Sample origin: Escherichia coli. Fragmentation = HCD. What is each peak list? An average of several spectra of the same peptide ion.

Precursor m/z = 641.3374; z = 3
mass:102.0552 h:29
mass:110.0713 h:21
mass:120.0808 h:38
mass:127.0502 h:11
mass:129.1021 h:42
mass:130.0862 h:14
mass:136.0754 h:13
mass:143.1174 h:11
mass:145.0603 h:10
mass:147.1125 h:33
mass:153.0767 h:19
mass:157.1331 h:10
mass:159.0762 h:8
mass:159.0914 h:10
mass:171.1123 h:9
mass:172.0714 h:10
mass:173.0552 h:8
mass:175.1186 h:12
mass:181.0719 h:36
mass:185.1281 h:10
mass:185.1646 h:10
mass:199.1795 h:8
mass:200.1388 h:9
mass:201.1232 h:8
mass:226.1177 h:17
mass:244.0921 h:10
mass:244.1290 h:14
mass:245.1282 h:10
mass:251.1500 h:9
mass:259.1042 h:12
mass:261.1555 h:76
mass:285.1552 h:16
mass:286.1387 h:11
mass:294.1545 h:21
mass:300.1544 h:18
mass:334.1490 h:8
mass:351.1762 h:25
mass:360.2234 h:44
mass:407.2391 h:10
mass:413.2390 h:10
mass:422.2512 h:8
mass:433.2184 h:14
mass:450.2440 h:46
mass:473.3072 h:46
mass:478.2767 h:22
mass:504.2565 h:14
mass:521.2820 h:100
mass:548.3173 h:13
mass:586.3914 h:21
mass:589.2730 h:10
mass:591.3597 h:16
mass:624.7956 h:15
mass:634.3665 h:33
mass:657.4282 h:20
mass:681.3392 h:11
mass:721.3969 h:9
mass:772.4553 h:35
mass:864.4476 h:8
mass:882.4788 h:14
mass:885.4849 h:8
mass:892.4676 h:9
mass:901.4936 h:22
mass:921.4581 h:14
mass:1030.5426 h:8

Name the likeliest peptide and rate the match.
1. (+43.01)-HIGVAISGNEEDALLVNK [confident, 99%]

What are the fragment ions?
102.0552 imm. E
110.0713 imm. H
127.0502 internal SG-H2O
129.1021 y1-H2O
130.0862 y1-NH3
143.1174 internal IG-CO
145.0603 internal SG
147.1125 y1
153.0767 a1
157.1331 internal AI-CO
171.1123 internal IG
172.0714 internal GN
181.0719 b1
185.1281 internal AI
201.1232 internal IS
244.0921 internal NE
244.1290 y2-NH3
259.1042 internal SGN
261.1555 y2
294.1545 b2
300.1544 internal DAL
351.1762 b3
360.2234 y3
413.2390 internal DALL
422.2512 a4
450.2440 b4
473.3072 y4
521.2820 b5
586.3914 y5
634.3665 b6
657.4282 y6
721.3969 b7
772.4553 y7
892.4676 b9
901.4936 y8
1030.5426 y9

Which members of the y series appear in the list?
y1, y2, y3, y4, y5, y6, y7, y8 and y9.

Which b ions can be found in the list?
b1, b2, b3, b4, b5, b6, b7 and b9.